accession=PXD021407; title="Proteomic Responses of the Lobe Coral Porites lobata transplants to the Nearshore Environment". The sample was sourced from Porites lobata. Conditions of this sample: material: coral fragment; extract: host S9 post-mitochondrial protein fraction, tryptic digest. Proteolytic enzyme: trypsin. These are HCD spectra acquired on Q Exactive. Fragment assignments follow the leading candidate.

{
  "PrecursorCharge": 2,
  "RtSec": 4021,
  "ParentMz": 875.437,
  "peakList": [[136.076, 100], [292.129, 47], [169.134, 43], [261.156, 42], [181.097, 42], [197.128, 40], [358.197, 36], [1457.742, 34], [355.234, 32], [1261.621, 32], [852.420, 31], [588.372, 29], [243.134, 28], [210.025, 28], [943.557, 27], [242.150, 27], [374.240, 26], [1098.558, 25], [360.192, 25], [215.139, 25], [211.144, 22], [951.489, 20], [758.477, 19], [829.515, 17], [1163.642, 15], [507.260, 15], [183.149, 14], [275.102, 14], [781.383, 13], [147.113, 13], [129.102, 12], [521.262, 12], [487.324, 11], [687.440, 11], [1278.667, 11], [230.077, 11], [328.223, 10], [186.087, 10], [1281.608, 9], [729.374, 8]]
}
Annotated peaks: 129.102 y1-H2O, 136.076 Imm-Y, 147.113 y1, 186.087 int NA, 215.139 a2, 230.077 int ND, 242.150 int AAV, 243.134 b2, 261.156 y3, 328.223 int TLL, 374.240 y4, 487.324 y5, 588.372 y6, 687.440 y7, 758.477 y8, 829.515 y9, 943.557 y10, 1163.642 y12, 1278.667 y13
Best candidate: LENDDGYNAAVTLLGGK [99%]
Mods: none
Calculated mass: 1748.8581 Da
Matched intensity: 45%
Bond coverage: 12 of 16
Organism: Porites lobata
Order taken from the database: L1-E2, N3-D4, G6-Y7